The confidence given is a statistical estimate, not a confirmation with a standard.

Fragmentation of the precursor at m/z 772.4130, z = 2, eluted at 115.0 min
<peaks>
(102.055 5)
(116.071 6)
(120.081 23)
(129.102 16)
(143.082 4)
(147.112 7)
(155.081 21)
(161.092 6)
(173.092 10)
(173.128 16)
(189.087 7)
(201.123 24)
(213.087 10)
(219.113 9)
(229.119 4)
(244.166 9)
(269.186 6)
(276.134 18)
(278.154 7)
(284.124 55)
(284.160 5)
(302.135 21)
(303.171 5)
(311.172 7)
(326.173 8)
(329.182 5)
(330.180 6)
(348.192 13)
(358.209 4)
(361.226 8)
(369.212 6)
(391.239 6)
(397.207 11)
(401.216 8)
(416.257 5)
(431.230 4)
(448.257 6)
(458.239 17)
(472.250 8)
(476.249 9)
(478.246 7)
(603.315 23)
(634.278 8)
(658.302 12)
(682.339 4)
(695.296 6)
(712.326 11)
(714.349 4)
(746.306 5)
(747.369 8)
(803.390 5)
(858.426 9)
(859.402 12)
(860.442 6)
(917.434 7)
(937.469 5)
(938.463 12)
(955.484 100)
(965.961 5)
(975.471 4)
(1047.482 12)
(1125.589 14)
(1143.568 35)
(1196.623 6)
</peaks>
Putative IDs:
- SLFAGLPSLGENNPK [secure]
Modifications: none
Elemental formula: C69H110N18O22
Theoretical neutral mass: 1542.8042 Da
Precursor error: +4.7 ppm
Explained intensity: 46%
Backbone bonds with an ion: 10 of 14
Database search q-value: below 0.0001
Observed mass: 1542.811 Da
Peak annotations: 102.055 [E immonium], 120.081 [F immonium], 129.102 [y1-H2O], 147.112 [y1], 173.128 [a2], 201.123 [b2], 244.166 [y2], 276.134 [int FAG], 330.180 [b3-H2O], 348.192 [b3], 358.209 [y3], 401.216 [b4-H2O], 448.257 [a5], 458.239 [b5-H2O], 472.250 [y4], 476.249 [b5], 478.246 [y9++], 858.426 [y8], 937.469 [y9-H2O], 938.463 [y9-NH3], 955.484 [y9], 1125.589 [y11], 1196.623 [y12]

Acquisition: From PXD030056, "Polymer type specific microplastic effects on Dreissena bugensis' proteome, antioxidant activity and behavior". Source organism: Dreissena rostriformis bugensis. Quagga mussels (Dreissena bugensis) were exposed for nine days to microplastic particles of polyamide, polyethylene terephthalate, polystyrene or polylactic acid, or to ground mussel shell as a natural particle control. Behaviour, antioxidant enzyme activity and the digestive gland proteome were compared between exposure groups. The sample: material: digestive gland. The enzyme used for digestion was trypsin. Spectra were acquired on Q Exactive HF-X.